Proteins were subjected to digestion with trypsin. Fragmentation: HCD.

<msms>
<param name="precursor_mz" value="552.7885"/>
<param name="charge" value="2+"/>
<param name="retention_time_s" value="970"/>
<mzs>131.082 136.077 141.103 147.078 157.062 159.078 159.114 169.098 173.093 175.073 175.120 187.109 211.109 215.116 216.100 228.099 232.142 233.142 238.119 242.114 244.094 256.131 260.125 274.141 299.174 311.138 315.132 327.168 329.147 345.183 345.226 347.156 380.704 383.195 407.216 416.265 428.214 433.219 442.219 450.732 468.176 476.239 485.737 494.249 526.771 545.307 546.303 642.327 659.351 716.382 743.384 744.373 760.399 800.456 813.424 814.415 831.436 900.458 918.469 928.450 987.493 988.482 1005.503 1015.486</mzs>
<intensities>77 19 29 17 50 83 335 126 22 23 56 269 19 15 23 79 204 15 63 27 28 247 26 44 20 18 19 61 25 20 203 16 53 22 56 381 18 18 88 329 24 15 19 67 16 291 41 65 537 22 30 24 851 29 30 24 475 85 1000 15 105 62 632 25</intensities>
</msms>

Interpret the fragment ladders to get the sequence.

For the precursor at m/z 552.7885 in charge state 2+, the neutral mass is 1103.562 Da.

Take water plus a proton (19.018) as the start and read the y series from the C-terminus:
y1 175.120: +156.102 = R
y2 232.142: +57.022 = G
y3 345.226: +113.084 = L/I
y4 416.265: +71.039 = A
y5 545.307: +129.042 = E
y6 659.351: +114.044 = N
y7 760.399: +101.048 = T
y8 831.436: +71.037 = A
y9 918.469: +87.033 = S
y10 1005.503: +87.034 = S
MH+ - last y ion: 99.07 = V

Starting from a proton (1.007), the b series reads from the N-terminus:
b2 187.109: +186.102 = maybe S + V; order not shown
b3 274.141: +87.032 = S

Result: VSSATNEALGR, 1103.557 Da (calculated). The ladders do not distinguish L from I.

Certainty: 99%
Fragment assignments: 131.082 (internal-SA-CO), 147.078 (internal-SS-CO), 157.062 (internal-SS-H2O), 159.078 (internal-SA), 159.114 (a(2)), 169.098 (b(2)-H2O), 173.093 (internal-AT), 175.073 (internal-SS), 175.120 (y(1)), 187.109 (b(2)), 215.116 (y(2)-NH3), 216.100 (internal-TN), 232.142 (y(2)), 242.114 (internal-SAT-H2O), 244.094 (internal-NE), 256.131 (b(3)-H2O), 260.125 (internal-SAT), 274.141 (b(3)), 315.132 (internal-NEA), 327.168 (b(4)-H2O), 345.226 (y(3)), 347.156 (internal-SSAT), 380.704 (y(7)++), 407.216 (y(8)-H2O++), 416.265 (y(4)), 428.214 (b(5)-H2O), 450.732 (y(9)-H2O++), 494.249 (y(10)-H2O++), 545.307 (y(5)), 642.327 (y(6)-NH3), 659.351 (y(6)), 760.399 (y(7)), 813.424 (y(8)-H2O), 814.415 (y(8)-NH3), 831.436 (y(8)), 900.458 (y(9)-H2O), 918.469 (y(9)), 987.493 (y(10)-H2O), 988.482 (y(10)-NH3), 1005.503 (y(10))